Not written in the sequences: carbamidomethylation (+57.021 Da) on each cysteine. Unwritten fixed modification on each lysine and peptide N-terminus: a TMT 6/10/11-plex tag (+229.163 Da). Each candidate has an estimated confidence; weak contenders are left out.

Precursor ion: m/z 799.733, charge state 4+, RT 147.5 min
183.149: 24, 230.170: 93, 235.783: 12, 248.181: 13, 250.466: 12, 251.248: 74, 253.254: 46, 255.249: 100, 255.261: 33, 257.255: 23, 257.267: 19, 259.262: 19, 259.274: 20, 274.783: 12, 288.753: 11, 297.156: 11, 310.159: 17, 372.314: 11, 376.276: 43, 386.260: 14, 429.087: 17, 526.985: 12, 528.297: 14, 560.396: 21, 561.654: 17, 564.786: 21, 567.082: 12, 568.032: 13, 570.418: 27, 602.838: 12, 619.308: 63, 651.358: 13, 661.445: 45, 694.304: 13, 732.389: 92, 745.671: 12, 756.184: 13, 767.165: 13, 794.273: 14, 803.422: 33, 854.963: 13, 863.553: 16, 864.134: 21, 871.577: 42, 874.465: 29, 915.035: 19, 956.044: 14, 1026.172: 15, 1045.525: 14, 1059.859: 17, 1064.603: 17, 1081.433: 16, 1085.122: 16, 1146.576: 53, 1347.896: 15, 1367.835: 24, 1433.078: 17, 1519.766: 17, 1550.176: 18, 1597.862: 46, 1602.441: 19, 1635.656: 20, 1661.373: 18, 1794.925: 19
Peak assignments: {"y_1+ +K": 376.28, "y_3+ +AL": 560.40, "y_4+ +T": 661.45, "y_6+ +PL": 871.58, "y_11+": 1367.84, "b_4+": 619.31, "b_5+ +L": 732.39, "b_6+ +A": 803.42, "b_7+ +A": 874.47, "b_9+ +GN": 1045.53, "b_10+ +T": 1146.58, "b_14++": 915.04, "int PAQ": 297.16, "int VLK": 570.42, "intact tag": 230.17}
Top candidate: SAACLAAGNTLVLKPAQVTPLTALK
How sure: very likely, 90%
Not ruled out: none close
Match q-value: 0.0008; Protein's organism: Cyprinodon variegatus; Observed mass: 3194.903 Da; Order not fixed by the main ion series: S1-C4, G8-N9, L11-K14, P15-T19, P20-L21, A23-L24

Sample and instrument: The sample comes from Cyprinodon variegatus. Sample conditions: run type: fraction series; material: liver; sex: male; TMT mix: 5 ethinyl estradiol 100 ng/L pools and 5 solvent control (DMSO) pools; time: 7 days exposure. Digestion protease: trypsin. The spectra were recorded on LTQ Orbitrap Elite.